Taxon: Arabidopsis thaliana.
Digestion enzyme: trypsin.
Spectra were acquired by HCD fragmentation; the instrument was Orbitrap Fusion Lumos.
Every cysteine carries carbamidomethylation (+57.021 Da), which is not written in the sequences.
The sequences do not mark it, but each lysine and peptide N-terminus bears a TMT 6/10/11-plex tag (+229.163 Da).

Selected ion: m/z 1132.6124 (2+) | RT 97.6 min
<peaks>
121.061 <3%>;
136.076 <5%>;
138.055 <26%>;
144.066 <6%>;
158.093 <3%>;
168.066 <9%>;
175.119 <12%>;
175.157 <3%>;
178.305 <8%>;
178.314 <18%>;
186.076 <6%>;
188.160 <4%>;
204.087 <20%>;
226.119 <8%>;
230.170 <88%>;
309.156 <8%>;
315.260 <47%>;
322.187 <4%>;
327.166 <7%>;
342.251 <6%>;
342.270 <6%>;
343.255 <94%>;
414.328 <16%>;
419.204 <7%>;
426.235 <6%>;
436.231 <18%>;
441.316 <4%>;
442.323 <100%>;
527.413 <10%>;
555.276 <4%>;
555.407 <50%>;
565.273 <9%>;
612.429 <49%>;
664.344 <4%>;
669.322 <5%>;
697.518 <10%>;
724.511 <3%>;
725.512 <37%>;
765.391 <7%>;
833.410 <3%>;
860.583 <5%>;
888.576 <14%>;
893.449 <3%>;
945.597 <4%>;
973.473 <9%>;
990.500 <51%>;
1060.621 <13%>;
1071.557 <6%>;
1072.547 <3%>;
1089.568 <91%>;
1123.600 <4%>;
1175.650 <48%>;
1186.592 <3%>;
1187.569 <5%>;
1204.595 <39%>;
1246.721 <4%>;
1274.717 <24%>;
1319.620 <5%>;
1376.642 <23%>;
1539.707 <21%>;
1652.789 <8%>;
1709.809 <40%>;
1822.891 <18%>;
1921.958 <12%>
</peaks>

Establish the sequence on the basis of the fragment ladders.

The uncharged mass of the precursor at m/z 1132.6124 (2+) is 2263.210 Da.

y ladder (C-terminus first), start = water + proton (19.018):
y1 175.119: +156.101 = R
y2 322.187: +147.068 = F
y3 436.231: +114.044 = N
y4 565.273: +129.042 = E
y5 664.344: +99.071 = V
y6 765.391: +101.047 = T
y7 893.449: +128.058 = Q
y8 990.500: +97.051 = P
y9 1089.568: +99.068 = V
y10 1204.595: +115.027 = D
y11 1319.620: +115.025 = D
y12 1376.642: +57.022 = G
y13 1539.707: +163.065 = Y
y14 1652.789: +113.082 = L/I
y15 1709.809: +57.020 = G
y16 1822.891: +113.082 = L/I
y17 1921.958: +99.067 = V
Whole peptide (MH+) minus the last y ion: 342.26 = L/I with the terminal +229.16

Stepping through the b ions from the N-terminus, beginning from a proton (1.007):
b1 343.255: +342.248 = L/I with the terminal +229.16
b2 442.323: +99.068 = V
b3 555.407: +113.084 = L/I
b4 612.429: +57.022 = G
b5 725.512: +113.083 = L/I
b6 888.576: +163.064 = Y
b7 945.597: +57.021 = G
b8 1060.621: +115.024 = D
b9 1175.650: +115.029 = D
b10 1274.717: +99.067 = V

IVIGLYGDDVPQTVENFR is the matched peptide, and its calculated mass is 2263.205 Da. Note that the steps do not separate L from I.

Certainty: 0.99
Assigned peaks: b2 442.323; b1 343.255; y9 1089.568; cleaved tag 230.170; y8 990.500; b3 555.407; b4 612.429; b9 1175.650; a1 315.260; y15 1709.809; y10 1204.595; b5 725.512; b10 1274.717; y12 1376.642; y13 1539.707; y16 1822.891; y3 436.231; a2 414.328; b6 888.576; b8 1060.621; y17 1921.958; y1 175.119; a5 697.518; a3 527.413; y8-NH3 973.473; y4 565.273; PQT-H2O internal 309.156; y14 1652.789; PQ internal 226.119; PQT internal 327.166; y3-NH3 419.204; y6 765.391; y9-H2O 1071.557; VPQT internal 426.235; a6 860.583; y11 1319.620; PQTVEN internal 669.322; y10-NH3 1187.569; imm. Y 136.076; y5 664.344; precursor-H2O^2+ 1123.600; b7 945.597; PQTVE internal 555.276; a10 1246.721; y2 322.187; y10-H2O 1186.592; y7 893.449; y1-NH3 158.093; y9-NH3 1072.547